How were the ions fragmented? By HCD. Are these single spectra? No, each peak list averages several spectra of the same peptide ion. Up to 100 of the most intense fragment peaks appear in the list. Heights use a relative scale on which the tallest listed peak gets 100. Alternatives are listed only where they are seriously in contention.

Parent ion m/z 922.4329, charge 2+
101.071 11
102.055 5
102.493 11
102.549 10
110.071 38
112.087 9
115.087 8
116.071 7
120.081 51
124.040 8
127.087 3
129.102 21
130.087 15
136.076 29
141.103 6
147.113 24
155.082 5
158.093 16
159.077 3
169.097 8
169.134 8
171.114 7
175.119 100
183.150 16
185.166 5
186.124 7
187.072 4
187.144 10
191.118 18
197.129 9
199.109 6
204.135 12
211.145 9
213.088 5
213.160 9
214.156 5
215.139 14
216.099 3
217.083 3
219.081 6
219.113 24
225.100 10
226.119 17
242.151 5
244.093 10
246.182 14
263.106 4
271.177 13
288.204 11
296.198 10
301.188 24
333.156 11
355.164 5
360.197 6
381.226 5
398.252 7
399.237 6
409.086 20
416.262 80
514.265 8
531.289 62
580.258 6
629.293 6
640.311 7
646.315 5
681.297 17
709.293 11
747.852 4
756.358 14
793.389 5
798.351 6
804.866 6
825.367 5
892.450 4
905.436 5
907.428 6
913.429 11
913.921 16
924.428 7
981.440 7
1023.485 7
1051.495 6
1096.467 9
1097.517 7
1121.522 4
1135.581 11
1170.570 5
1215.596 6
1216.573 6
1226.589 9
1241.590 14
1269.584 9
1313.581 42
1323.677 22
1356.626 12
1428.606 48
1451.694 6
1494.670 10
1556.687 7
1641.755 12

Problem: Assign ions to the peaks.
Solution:
y1: 175.119
y2: 288.204
y3: 416.262
y4: 531.289
y5: 646.315
y6: 793.389
y7: 892.450
y10: 1135.581
y13++: 756.358
b2: 219.113
b3: 333.156
b6: 709.293
b12: 1313.581
b13: 1428.606
y1-NH3: 158.093
y2-NH3: 271.177
y3-H2O: 398.252
y3-NH3: 399.237
y4-NH3: 514.265
y5-NH3: 629.293
y11-NH3: 1269.584
y13-NH3++: 747.852
y14-NH3++: 804.866
a2: 191.118
a6: 681.297
parent-H2O++: 913.429
parent-NH3++: 913.921
internal QI-CO: 214.156
internal DQ-CO: 216.099
internal PQ: 226.119
internal QI: 242.151
internal DQ: 244.093
internal FD: 263.106
Q immonium: 101.071
R-NH3 immonium: 112.087
F immonium: 120.081

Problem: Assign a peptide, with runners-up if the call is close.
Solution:
#1 FANPQEGSVVFDDQIR with a sodium ion in place of a proton (+21.982 Da) (unlocalised)	99%

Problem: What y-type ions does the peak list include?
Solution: y1, y2, y3, y4, y5, y6, y7, y10 and y13.